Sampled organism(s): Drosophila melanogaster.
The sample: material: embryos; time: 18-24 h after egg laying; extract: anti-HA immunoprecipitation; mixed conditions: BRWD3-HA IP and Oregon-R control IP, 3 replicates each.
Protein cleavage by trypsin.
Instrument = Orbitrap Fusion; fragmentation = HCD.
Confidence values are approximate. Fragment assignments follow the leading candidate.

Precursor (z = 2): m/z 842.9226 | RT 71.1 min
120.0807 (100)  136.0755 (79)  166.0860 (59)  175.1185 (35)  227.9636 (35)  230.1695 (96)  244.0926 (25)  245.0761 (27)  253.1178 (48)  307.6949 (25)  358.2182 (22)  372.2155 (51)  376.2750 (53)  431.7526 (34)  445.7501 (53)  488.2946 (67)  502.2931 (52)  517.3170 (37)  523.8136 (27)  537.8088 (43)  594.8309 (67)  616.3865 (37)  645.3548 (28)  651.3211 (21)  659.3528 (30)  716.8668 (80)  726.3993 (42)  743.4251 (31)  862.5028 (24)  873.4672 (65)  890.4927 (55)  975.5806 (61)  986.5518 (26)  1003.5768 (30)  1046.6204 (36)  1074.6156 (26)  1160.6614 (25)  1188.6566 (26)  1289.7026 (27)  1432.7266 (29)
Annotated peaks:
120.0807: immonium F
166.0860: y1
230.1695: cleaved tag
244.0926: NE internal
245.0761: DE internal
253.1178: y2
502.2931: b6^2
537.8088: b7^2
594.8309: b8^2
659.3528: b9^2
716.8668: b10^2
726.3993: b4-NH3
743.4251: b4
862.5028: a5
873.4672: b5-NH3
890.4927: b5
975.5806: a6
986.5518: b6-NH3
1003.5768: b6
1046.6204: a7
1074.6156: b7
1160.6614: a8
1188.6566: b8
1432.7266: b10
Proposed peptide: (tmt)-IRDEFIANEDSF
Certainty: almost certain, 99%
Not ruled out: none found
Bond coverage: 8 of 11
Protein: threonine--tRNA ligase (ThrRS, Q8MRL7)
Location: 736-747
Organism: Drosophila melanogaster